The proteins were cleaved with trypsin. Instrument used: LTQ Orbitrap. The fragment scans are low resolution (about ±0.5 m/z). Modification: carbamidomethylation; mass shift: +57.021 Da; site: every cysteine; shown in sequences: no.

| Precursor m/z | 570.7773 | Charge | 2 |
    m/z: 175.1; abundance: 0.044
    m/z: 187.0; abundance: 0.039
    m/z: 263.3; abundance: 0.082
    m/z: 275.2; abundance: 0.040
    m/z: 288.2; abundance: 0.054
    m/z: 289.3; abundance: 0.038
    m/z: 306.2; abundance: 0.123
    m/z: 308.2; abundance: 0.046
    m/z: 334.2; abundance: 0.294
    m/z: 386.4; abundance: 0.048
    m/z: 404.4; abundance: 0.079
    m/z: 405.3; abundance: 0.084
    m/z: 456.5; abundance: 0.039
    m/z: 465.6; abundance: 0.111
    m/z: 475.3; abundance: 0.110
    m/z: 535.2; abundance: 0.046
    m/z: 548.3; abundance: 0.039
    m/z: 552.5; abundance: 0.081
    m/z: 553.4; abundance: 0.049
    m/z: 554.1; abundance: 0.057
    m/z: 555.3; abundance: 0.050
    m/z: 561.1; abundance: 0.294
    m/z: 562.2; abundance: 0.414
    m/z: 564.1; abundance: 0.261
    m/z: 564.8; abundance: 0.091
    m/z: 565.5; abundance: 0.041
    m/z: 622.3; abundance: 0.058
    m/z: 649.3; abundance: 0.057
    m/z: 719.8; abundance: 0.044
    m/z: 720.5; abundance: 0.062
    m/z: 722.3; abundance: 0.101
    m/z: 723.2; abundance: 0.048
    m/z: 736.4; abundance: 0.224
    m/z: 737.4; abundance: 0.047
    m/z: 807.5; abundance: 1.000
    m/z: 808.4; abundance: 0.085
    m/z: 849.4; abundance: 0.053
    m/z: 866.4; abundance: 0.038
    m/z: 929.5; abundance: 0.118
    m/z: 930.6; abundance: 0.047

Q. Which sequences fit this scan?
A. FWANFAEQK - 0.99

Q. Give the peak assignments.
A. {"y2": 275.2, "a2": 306.2, "b2": 334.2, "b3": 405.3, "y4": 475.3, "precursor-H2O(2+)": 562.2, "y5": 622.3, "b5-NH3": 649.3, "b6-NH3": 720.5, "y6": 736.4, "b6": 737.4, "y7": 807.5, "y7+i": 808.4, "b7-NH3": 849.4, "b7": 866.4}

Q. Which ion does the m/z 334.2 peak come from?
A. m/z 334.2: b2, the first 2 residues (FW), charge 1+.

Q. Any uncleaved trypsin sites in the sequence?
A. None present.

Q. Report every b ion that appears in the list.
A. b2, b3, b6 and b7.